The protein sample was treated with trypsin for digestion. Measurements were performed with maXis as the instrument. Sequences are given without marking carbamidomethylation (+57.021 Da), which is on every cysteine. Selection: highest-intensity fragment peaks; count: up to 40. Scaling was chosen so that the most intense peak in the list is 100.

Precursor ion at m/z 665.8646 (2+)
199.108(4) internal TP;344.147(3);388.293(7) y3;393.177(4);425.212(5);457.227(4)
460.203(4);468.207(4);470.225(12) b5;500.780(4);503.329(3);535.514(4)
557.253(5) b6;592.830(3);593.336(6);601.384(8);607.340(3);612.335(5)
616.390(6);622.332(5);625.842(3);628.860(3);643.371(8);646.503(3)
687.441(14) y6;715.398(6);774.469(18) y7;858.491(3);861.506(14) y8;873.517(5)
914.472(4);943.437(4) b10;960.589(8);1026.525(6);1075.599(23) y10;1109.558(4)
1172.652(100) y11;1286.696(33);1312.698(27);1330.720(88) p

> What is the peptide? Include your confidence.
GTPDVSSALDKLK
Conf.: high